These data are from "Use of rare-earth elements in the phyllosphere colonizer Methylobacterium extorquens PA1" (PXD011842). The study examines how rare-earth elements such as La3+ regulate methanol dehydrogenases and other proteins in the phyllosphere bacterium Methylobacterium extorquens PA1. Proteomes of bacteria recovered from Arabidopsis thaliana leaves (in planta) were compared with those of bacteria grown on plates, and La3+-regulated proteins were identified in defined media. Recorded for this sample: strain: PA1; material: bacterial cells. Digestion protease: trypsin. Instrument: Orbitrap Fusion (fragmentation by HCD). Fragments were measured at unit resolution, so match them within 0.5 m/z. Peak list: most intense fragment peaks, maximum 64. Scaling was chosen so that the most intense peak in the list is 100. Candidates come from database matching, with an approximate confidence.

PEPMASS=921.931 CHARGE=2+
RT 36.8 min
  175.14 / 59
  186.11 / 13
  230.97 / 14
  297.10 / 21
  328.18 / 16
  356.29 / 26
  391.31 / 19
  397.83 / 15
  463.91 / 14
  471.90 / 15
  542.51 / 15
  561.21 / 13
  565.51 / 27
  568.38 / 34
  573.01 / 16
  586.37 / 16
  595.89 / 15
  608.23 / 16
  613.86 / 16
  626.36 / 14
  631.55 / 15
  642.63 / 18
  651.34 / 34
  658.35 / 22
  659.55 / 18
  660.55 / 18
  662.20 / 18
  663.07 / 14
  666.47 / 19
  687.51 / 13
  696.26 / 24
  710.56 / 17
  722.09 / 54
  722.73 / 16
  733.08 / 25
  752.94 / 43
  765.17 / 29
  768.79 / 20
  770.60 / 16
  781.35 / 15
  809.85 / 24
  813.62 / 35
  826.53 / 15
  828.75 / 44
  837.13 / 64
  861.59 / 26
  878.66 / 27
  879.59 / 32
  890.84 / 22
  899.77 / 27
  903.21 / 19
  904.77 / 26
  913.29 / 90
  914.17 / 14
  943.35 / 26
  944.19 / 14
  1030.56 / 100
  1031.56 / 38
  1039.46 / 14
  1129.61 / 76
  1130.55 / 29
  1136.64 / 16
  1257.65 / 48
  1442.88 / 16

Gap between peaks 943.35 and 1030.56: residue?
A residue mass of 87.03, that of serine (S), matches the observed gap of 87.21.

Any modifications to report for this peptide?
Modifications to report: none.

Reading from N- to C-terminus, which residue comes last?
Arginine, R.

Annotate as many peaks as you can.
175.14 → y1 +R
391.31 → y3 +TD
651.34 → y5 +ME
943.35 → y7 +YE
1030.56 → y8 +S
1129.61 → y9 +V
565.51 → y9 2+
1257.65 → y10 +K
1442.88 → y12 +GQ
722.09 → y12 2+
837.13 → y14 2+ +TE
586.37 → b6
813.62 → b8 +KV
568.38 → b6-H2O
696.26 → b7-H2O
913.29 → p-H2O 2+
944.19 → y7 13C
1031.56 → y8 13C
1130.55 → y9 13C

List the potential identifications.
GLTEGQKVSYEMETDR, 99%

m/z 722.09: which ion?
You are looking at y12 2+ at m/z 722.09, which corresponds to the last 12 residues (GQKVSYEMETDR), charge 2+.

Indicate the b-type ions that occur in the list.
b6 and b8.

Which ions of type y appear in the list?
y1, y3, y5, y7, y8, y9, y10, y12 and y14.

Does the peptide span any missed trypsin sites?
1 altogether: after K7.